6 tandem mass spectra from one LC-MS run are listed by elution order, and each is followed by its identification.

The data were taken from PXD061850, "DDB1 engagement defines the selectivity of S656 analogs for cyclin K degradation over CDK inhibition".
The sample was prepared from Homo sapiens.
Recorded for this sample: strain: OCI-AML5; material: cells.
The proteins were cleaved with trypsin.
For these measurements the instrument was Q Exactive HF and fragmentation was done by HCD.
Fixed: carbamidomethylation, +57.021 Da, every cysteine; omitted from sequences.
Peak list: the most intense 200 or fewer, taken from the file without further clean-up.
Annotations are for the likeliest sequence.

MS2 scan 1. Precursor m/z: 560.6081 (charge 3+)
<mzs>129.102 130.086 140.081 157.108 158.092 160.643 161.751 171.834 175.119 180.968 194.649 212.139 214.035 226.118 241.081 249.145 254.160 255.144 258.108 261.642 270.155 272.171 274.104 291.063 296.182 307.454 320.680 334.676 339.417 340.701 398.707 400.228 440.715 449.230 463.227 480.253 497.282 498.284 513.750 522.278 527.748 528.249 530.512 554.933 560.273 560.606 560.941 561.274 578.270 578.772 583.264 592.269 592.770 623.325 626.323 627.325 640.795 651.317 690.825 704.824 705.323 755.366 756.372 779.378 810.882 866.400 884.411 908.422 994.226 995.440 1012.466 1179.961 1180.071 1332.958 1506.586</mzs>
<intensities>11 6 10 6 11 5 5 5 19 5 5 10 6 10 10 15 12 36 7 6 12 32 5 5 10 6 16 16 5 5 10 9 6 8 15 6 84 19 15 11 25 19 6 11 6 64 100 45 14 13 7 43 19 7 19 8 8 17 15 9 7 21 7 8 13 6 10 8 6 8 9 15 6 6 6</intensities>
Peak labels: [(175.119, "y(1) +R"), (272.171, "y(2) +P"), (400.228, "y(3) +Q"), (497.282, "y(4) +P"), (249.145, "y(4) 2+"), (626.323, "y(5) +E"), (755.366, "y(6) +E"), (884.411, "y(7) +E"), (1012.466, "y(8) +Q"), (157.108, "b(2) 2+ +RR"), (270.155, "b(4) 2+ +PE"), (334.676, "b(5) 2+ +E"), (398.707, "b(6) 2+ +Q"), (463.227, "b(7) 2+ +E"), (527.748, "b(8) 2+ +E"), (592.269, "b(9) 2+ +E"), (640.795, "b(10) 2+ +P"), (704.824, "b(11) 2+ +Q"), (158.092, "y(1)-NH3"), (254.160, "y(2)-H2O"), (255.144, "y(2)-NH3"), (480.253, "y(4)-NH3"), (866.400, "y(7)-H2O"), (995.440, "y(8)-NH3"), (296.182, "b(2)-NH3"), (522.278, "b(4)-NH3"), (261.642, "b(4)-NH3 2+"), (651.317, "b(5)-NH3"), (779.378, "b(6)-NH3"), (908.422, "b(7)-NH3"), (583.264, "b(9)-H2O 2+"), (554.933, "precursor-NH3 3+"), (560.606, "precursor 3+"), (226.118, "int PQ"), (258.108, "int EQ"), (498.284, "y(4) isotope"), (528.249, "b(8) 2+ isotope"), (560.941, "precursor 3+ isotope"), (561.274, "precursor 3+ 2nd isotope"), (592.770, "b(9) 2+ isotope"), (627.325, "y(5) isotope"), (705.323, "b(11) 2+ isotope"), (756.372, "y(6) isotope")]
Assignment: RRPEEQEEEPQPR 0.99
Modifications: none
Elemental formula: C68H110N24O26
Residues whose order the peaks leave open: P3-E4

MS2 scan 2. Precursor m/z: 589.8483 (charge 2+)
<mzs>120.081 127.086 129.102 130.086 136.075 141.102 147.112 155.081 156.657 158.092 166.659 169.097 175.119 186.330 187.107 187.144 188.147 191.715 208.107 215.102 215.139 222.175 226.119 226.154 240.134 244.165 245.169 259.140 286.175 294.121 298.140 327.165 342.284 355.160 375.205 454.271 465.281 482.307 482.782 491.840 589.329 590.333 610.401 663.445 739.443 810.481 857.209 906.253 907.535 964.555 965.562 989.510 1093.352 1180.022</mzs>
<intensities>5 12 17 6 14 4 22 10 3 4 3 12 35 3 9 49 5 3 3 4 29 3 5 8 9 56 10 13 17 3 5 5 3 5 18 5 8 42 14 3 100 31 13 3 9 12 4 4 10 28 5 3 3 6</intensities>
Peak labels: [(175.119, "y(1) +R"), (482.307, "y(4) +PPL"), (610.401, "y(5) +K"), (739.443, "y(6) +E"), (810.481, "y(7) +A"), (907.535, "y(8) +P"), (454.271, "y(8) 2+"), (964.555, "y(9) +G"), (482.782, "y(9) 2+"), (215.139, "b(2) +TL"), (158.092, "y(1)-NH3"), (465.281, "y(4)-NH3"), (187.144, "a(2)"), (244.165, "a(3)"), (127.086, "int GP-CO"), (141.102, "int PA-CO"), (155.081, "int GP"), (169.097, "int PA"), (226.119, "int GPA"), (226.154, "int KP"), (298.140, "int PAE"), (355.160, "int GPAE"), (188.147, "a(2) isotope"), (245.169, "a(3) isotope"), (965.562, "y(9) isotope")]
Assignment: TLGPAEKPPLR 0.99
Modifications: none
Elemental formula: C53H91N15O15
Residues whose order the peaks leave open: T1-L2, P8-L10

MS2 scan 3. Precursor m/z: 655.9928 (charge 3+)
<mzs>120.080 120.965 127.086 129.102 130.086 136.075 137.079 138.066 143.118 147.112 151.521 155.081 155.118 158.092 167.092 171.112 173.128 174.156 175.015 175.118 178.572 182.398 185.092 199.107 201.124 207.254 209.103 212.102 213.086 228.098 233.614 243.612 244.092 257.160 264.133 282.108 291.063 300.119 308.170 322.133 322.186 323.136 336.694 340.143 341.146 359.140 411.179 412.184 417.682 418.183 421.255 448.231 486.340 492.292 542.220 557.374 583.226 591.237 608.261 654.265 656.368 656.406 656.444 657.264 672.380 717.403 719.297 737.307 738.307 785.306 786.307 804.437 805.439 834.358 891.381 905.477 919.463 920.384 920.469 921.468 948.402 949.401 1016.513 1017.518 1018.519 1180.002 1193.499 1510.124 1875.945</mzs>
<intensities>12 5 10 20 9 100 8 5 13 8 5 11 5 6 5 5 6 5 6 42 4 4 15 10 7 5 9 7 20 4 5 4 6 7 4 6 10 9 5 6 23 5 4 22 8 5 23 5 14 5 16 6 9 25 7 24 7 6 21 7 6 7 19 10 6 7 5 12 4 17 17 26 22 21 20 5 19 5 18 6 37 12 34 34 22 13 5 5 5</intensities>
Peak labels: [(175.118, "y(1) +R"), (448.231, "y(3) +CL"), (608.261, "y(4) +C"), (737.307, "y(5) +E"), (834.358, "y(6) +P"), (417.682, "y(6) 2+"), (891.381, "y(7) +G"), (948.402, "y(8) +G"), (322.186, "b(3) +ALH"), (421.255, "b(4) +V"), (492.292, "b(5) +A"), (905.477, "b(9)"), (158.092, "y(1)-NH3"), (591.237, "y(4)-NH3"), (719.297, "y(5)-H2O"), (672.380, "b(7)-H2O"), (336.694, "b(7)-H2O 2+"), (212.102, "int GGP"), (308.170, "int HVA"), (341.146, "int GGPE"), (418.183, "y(6) 2+ isotope"), (738.307, "y(5) isotope"), (949.401, "y(8) isotope")]
Assignment: ALHVAPTTNLGGPECCLR 0.99
Modifications: only the fixed ones
Elemental formula: C82H136N26O26S2
Residues whose order the peaks leave open: A1-H3, P6-N9, C16-L17
Looks chimeric with: MAHAMNEYPDSCAVLVR [z=3] - b(3) 340.143, b(4) 411.179, y(4) 486.340, b(5) 542.220, y(5) 557.374, y(6) 717.403, b(7) 785.306, y(7) 804.437, y(8) 919.463, y(9) 1016.513

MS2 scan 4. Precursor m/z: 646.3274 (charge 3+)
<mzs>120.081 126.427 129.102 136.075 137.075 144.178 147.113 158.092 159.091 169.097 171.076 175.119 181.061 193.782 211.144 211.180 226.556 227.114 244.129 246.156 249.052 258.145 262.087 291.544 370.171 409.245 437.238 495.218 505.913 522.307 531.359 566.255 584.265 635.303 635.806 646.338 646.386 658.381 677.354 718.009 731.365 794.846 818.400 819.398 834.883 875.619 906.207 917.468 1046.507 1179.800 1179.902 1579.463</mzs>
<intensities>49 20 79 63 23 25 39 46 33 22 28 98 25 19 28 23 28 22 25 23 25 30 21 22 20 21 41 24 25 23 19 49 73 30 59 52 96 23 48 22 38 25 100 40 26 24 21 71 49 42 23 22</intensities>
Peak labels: [(175.119, "y(1) +R"), (246.156, "y(2) +A"), (731.365, "y(6)"), (818.400, "y(7) +S"), (917.468, "y(8) +V"), (1046.507, "y(9) +E"), (677.354, "y(12) 2+ +PPL"), (584.265, "b(6)"), (158.092, "y(1)-NH3"), (495.218, "b(5)-H2O"), (566.255, "b(6)-H2O"), (437.238, "int PPLE"), (819.398, "y(7) isotope")]
Assignment: QSEPAAPPLEVSEEQVAR 0.90
Modifications: none
Elemental formula: C82H133N23O31
Residues whose order the peaks leave open: Q1-A6, P7-L9, E13-V16

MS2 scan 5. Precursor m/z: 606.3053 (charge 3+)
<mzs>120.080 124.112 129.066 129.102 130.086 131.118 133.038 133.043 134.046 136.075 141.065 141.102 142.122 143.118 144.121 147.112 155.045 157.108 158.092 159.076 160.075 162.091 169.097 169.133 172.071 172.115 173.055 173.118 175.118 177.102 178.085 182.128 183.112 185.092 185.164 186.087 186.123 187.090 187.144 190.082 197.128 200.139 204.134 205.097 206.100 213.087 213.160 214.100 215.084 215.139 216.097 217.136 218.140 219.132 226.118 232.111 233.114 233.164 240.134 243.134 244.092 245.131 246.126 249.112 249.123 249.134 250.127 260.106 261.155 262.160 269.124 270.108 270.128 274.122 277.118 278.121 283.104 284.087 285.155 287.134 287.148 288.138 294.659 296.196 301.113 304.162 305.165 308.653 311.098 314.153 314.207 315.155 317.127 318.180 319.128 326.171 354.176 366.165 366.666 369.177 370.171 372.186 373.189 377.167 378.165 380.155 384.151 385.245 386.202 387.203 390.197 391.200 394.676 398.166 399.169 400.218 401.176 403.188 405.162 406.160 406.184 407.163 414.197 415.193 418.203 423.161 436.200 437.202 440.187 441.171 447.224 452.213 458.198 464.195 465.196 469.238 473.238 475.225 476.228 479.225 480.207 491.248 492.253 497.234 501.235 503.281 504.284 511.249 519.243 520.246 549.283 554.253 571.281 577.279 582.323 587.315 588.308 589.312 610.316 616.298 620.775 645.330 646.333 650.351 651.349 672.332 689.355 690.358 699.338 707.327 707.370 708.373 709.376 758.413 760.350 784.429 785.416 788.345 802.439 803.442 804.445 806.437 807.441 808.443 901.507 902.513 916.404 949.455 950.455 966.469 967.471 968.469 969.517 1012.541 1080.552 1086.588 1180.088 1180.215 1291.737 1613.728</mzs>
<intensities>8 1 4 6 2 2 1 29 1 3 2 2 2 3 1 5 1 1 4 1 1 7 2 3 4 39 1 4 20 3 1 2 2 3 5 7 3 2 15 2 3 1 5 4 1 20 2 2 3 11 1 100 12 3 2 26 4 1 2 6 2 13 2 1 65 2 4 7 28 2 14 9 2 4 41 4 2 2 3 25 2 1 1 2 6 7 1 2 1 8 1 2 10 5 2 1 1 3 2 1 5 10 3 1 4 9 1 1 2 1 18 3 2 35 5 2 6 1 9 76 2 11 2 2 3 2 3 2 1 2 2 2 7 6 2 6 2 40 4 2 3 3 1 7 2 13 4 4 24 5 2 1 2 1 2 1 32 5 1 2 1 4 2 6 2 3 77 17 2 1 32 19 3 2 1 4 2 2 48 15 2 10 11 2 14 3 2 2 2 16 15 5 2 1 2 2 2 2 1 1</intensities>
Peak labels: [(147.112, "y(1) +K"), (204.134, "y(2) +G"), (261.155, "y(3) +G"), (390.197, "y(4) +E"), (491.248, "y(5) +T"), (246.126, "y(5) 2+"), (949.455, "y(9)"), (129.102, "y(1)-H2O"), (130.086, "y(1)-NH3"), (186.123, "y(2)-H2O"), (372.186, "y(4)-H2O"), (473.238, "y(5)-H2O"), (143.118, "a(2)"), (262.160, "y(3) isotope"), (373.189, "y(4)-H2O isotope"), (391.200, "y(4) isotope"), (492.253, "y(5) isotope"), (950.455, "y(9) isotope")]
Assignment: GLISTPPSDM[+15.9949]LPTTEGGK 0.90
Modifications: oxidation on M10
Elemental formula: C77H129N19O29S
Residues whose order the peaks leave open: G1-D9, M10-T13

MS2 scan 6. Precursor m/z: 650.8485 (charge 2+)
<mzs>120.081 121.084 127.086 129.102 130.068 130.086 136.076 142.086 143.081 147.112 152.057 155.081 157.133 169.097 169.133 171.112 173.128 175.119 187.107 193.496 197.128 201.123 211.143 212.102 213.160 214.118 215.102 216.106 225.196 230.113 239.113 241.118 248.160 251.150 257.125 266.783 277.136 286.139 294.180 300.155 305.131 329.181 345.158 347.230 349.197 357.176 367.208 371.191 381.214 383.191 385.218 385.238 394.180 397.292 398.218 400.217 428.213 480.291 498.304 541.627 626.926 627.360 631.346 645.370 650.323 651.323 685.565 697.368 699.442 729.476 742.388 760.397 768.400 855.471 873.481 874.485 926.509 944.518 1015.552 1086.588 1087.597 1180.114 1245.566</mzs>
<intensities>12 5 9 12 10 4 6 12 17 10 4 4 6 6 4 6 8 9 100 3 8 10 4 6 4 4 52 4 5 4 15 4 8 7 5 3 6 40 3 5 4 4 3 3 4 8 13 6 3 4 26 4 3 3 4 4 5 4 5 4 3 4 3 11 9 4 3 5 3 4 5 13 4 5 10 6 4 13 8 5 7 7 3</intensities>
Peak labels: [(147.112, "y(1) +K"), (248.160, "y(2) +T"), (385.218, "y(3) +H"), (498.304, "y(4) +L"), (645.370, "y(5) +F"), (760.397, "y(6) +D"), (873.481, "y(7) +L"), (944.518, "y(8) +A"), (1015.552, "y(9) +A"), (1086.588, "y(10) +A"), (215.102, "b(2) +DV"), (286.139, "b(3) +A"), (357.176, "b(4) +A"), (428.213, "b(5) +A"), (129.102, "y(1)-H2O"), (130.086, "y(1)-NH3"), (367.208, "y(3)-H2O"), (480.291, "y(4)-H2O"), (627.360, "y(5)-H2O"), (742.388, "y(6)-H2O"), (855.471, "y(7)-H2O"), (926.509, "y(8)-H2O"), (187.107, "a(2)"), (329.181, "a(4)"), (400.217, "a(5)"), (143.081, "int AA"), (171.112, "int VA"), (214.118, "int AAA"), (239.113, "int HT"), (251.150, "int LH"), (300.155, "int ALD"), (371.191, "int AALD"), (398.218, "int FLH"), (120.081, "immonium F"), (216.106, "b(2) isotope"), (874.485, "y(7) isotope")]
Assignment: DVAAALDFLHTK 0.99
Modifications: none
Elemental formula: C59H93N15O18
Residues whose order the peaks leave open: D1-V2